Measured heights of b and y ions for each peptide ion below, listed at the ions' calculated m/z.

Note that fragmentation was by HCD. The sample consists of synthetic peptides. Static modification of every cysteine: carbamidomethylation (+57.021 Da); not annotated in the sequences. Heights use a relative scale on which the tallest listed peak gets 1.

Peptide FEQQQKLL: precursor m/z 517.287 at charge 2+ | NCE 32
[132.102, 0.55] <y1>;[245.186, 0.39] <y2>;[277.118, 1.00] <b2>;[373.281, 0.47] <y3>
[379.232, 0.04] <y6++>;[395.198, 0.08] <b6++>;[405.177, 0.39] <b3>;[451.740, 0.08] <b7++>
[501.340, 0.21] <y4>;[533.235, 0.33] <b4>;[629.398, 0.17] <y5>;[661.294, 0.39] <b5>
[757.457, 0.31] <y6>;[789.389, 0.19] <b6>;[886.499, 0.22] <y7>;[902.473, 0.25] <b7>

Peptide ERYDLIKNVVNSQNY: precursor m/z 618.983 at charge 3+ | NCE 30
[182.081, 0.65] <y1>;[286.151, 0.06] <b2>;[296.124, 0.45] <y2>;[339.166, 0.02] <b5++>
[424.183, 0.03] <y3>;[449.214, 0.02] <b3>;[459.756, 0.03] <b7++>;[511.215, 0.02] <y4>
[516.777, 0.17] <b8++>;[564.241, 0.29] <b4>;[566.311, 0.52] <b9++>;[615.846, 0.42] <b10++>
[625.258, 0.01] <y5>;[672.867, 0.49] <b11++>;[677.325, 0.42] <b5>;[716.383, 0.19] <b12++>
[780.412, 0.26] <b13++>;[790.409, 1.00] <b6>;[837.434, 0.38] <b14++>;[918.504, 0.20] <b7>
[1032.547, 0.05] <b8>;[1131.616, 0.06] <b9>;[1230.684, 0.08] <b10>;[1344.727, 0.02] <b11>

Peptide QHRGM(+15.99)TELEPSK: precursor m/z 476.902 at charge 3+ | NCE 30
[147.113, 0.38] <y1>;[234.145, 0.24] <y2>;[331.198, 1.00] <y3>;[428.690, 0.07] <b7++>
[460.240, 0.07] <y4>;[549.753, 0.15] <b9++>;[573.324, 0.28] <y5>;[582.290, 0.18] <y10++>
[641.796, 0.05] <b11++>;[650.819, 0.20] <y11++>;[702.367, 0.13] <y6>;[803.415, 0.05] <y7>

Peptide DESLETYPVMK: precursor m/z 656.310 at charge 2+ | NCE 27
[147.113, 0.08] <y1>;[245.077, 0.62] <b2>;[278.153, 0.12] <y2>;[332.109, 0.45] <b3>
[377.222, 0.02] <y3>;[434.218, 0.03] <y7++>;[445.193, 0.04] <b4>;[474.274, 0.58] <y4>
[490.760, 0.01] <y8++>;[534.276, 0.02] <y9++>;[574.235, 0.05] <b5>;[637.338, 0.24] <y5>
[675.283, 0.02] <b6>;[738.385, 0.60] <y6>;[838.346, 0.02] <b7>;[867.428, 1.00] <y7>
[980.512, 0.31] <y8>;[1067.544, 0.52] <y9>

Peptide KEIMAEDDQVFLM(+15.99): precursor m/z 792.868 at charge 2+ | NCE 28
[166.053, 1.00] <y1>;[258.145, 0.03] <b2>;[279.137, 0.94] <y2>;[371.229, 0.07] <b3>
[426.206, 0.39] <y3>;[502.269, 0.08] <b4>;[525.274, 0.05] <y4>;[530.734, 0.10] <b9++>
[573.307, 0.09] <b5>;[580.269, 0.11] <b10++>;[653.803, 0.05] <b11++>;[702.349, 0.11] <b6>
[817.376, 0.05] <b7>;[932.403, 0.07] <b8>;[1060.462, 0.27] <b9>;[1083.466, 0.02] <y9>
[1159.530, 0.48] <b10>;[1306.598, 0.32] <b11>;[1419.682, 0.11] <b12>

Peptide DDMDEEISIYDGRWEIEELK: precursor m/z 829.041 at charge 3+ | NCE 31
[147.113, 0.33] <y1>;[231.061, 0.58] <b2>;[260.197, 0.41] <y2>;[362.102, 0.13] <b3>
[389.239, 0.12] <y3>;[477.129, 0.23] <b4>;[518.282, 0.12] <y4>;[580.309, 0.25] <y9++>
[606.171, 0.09] <b5>;[631.366, 0.09] <y5>;[637.822, 0.08] <y10++>;[719.354, 0.25] <y11++>
[735.214, 0.10] <b6>;[775.896, 0.16] <y12++>;[819.412, 1.00] <y13++>;[875.954, 0.64] <y14++>
[940.475, 0.52] <y15++>;[946.488, 0.03] <y7>;[1004.997, 0.41] <y16++>;[1062.510, 0.66] <y17++>
[1128.031, 0.14] <y18++>;[1159.611, 0.12] <y9>;[1274.638, 0.07] <y10>;[1437.701, 0.11] <y11>
[1637.817, 0.03] <y13>

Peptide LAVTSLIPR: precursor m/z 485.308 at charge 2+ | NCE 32
[175.119, 0.06] <y1>;[185.128, 0.64] <b2>;[272.172, 0.21] <y2>;[284.197, 0.08] <b3>
[343.713, 0.02] <y6++>;[385.256, 0.17] <y3>;[498.340, 0.18] <y4>;[585.372, 0.58] <y5>
[686.420, 1.00] <y6>;[785.488, 0.47] <y7>;[856.525, 0.19] <y8>

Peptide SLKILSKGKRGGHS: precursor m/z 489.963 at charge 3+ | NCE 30
[106.050, 0.08] <y1>;[201.123, 0.14] <b2>;[329.218, 0.11] <b3>;[349.688, 0.06] <y7++>
[413.736, 0.09] <y8++>;[442.302, 0.10] <b4>;[457.252, 0.17] <y9++>;[513.794, 0.38] <y10++>
[570.336, 0.93] <y11++>;[634.383, 1.00] <y12++>;[681.920, 0.08] <b13++>;[690.925, 0.05] <y13++>
[698.369, 0.12] <y7>